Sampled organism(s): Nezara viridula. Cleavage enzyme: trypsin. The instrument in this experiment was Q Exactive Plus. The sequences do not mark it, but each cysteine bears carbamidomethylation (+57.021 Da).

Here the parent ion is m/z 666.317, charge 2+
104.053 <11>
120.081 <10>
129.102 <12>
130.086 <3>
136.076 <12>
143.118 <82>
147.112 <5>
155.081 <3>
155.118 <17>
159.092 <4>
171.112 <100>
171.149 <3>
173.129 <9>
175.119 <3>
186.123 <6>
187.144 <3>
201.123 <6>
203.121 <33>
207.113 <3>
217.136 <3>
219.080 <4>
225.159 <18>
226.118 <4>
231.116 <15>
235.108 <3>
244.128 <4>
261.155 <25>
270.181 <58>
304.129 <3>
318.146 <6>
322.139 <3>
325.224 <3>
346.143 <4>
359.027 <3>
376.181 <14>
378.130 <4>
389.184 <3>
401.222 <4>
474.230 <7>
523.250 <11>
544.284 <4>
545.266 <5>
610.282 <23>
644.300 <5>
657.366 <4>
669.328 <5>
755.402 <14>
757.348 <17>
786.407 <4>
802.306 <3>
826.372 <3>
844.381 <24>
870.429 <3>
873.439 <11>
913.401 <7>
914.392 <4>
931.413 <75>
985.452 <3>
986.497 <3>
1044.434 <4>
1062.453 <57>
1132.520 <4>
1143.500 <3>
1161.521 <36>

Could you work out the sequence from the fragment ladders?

The 2+ precursor ion, m/z 666.317, has neutral mass 1330.619 Da.

y ions read from the C-terminal end; the starting point is water plus a proton (19.018):
y1 147.112: +128.094 = K
y2 261.155: +114.043 = N
y3 376.181: +115.026 = D
y4 523.250: +147.069 = F
y5 610.282: +87.032 = S
y6 757.348: +147.066 = F
y7 844.381: +87.033 = S
y8 931.413: +87.032 = S
y9 1062.453: +131.040 = M
y10 1161.521: +99.068 = V
Last y ion to whole peptide (MH+): 170.11 = possibly A + V, or G + L/I (order not shown)

For the b series, read from the N-terminus and start from a proton (1.007):
b2 171.112: +170.105 = possibly A + V, or G + L/I (order not shown)
b3 270.181: +99.069 = V
b4 401.222: +131.041 = M

Together the steps give (170.105 Da)VMSSFSFDNK, with each open stretch written as its mass.

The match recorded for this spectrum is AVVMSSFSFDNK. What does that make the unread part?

AV weighs 170.106, for the gap of 170.105.
Peptide mass: 1330.623 Da (calculated).

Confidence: almost certain
Annotation: b2 (171.112) | a2 (143.118) | y8 (931.413) | b3 (270.181) | y9 (1062.453) | y10 (1161.521) | int. VM-CO (203.121) | y2 (261.155) | y7 (844.381) | y5 (610.282) | y6 (757.348) | int. VM (231.116) | y3 (376.181) | y1-H2O (129.102) | imm. M (104.053) | y4 (523.250) | imm. F (120.081) | y8-H2O (913.401) | int. VMS (318.146) | y1 (147.112) | y2-NH3 (244.128) | y8-NH3 (914.392) | y9-H2O (1044.434) | int. MS (219.080) | b4 (401.222) | int. SSF-H2O (304.129) | int. SF (235.108) | y7-H2O (826.372) | int. SSF (322.139) | y1-NH3 (130.086) | int. SF-CO (207.113)